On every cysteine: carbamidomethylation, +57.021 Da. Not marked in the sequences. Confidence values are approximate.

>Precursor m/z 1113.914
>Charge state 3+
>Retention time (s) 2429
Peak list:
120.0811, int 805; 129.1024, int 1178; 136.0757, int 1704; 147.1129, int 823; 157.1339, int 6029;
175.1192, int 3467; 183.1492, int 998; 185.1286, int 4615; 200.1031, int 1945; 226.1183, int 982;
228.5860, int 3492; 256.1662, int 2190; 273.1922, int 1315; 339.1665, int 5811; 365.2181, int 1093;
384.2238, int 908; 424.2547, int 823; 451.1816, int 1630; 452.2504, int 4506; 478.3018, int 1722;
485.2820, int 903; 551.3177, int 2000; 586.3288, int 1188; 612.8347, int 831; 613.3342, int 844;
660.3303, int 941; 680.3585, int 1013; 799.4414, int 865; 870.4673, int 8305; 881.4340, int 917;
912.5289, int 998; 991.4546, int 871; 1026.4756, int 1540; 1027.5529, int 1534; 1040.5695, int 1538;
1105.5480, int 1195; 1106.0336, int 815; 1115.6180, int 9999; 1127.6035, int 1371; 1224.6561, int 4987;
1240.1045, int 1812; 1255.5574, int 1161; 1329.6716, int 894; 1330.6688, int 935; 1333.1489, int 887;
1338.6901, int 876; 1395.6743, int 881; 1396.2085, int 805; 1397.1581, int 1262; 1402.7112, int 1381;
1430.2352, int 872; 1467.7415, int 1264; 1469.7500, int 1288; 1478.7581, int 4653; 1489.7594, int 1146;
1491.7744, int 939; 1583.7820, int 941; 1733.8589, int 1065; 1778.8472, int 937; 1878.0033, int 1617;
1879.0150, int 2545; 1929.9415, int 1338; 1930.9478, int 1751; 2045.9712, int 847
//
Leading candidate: AIAQPGPILPSHLN(+0.98)SFIDENPSGLPIGEALDR, 80% or anything else, 20%
Observed mass: 3338.720 Da
Identified fragments: {"175.1192": "y1", "660.3303": "y6", "870.4673": "y8", "1040.5695": "y10", "1127.6035": "y11", "1224.6561": "y12", "612.8347": "y12 2+", "1338.6901": "y13", "1467.7415": "y14", "1929.9415": "y18", "1240.1045": "y23 2+", "1430.2352": "y27 2+", "1478.7581": "y28 2+", "185.1286": "b2", "256.1662": "b3", "384.2238": "b4", "1469.7500": "y28-H2O 2+", "157.1339": "a2", "365.2181": "int. PGPI", "452.2504": "int. PSGLP", "478.3018": "int. PGPIL", "120.0811": "imm F", "613.3342": "y12 2+ isotope", "1930.9478": "y18 isotope"}

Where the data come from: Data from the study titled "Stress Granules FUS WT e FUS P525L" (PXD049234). The sample material stems from Homo sapiens. The sample: material: stress granule immunoprecipitate; genotype: FUS wild type; treatment: anti-GFP pull-down (GFP-G3BP1); stress: sodium arsenite 0.5 mM. The enzyme used for digestion was trypsin. The mass spectrometer used was Orbitrap Exploris 480, with HCD as the fragmentation method.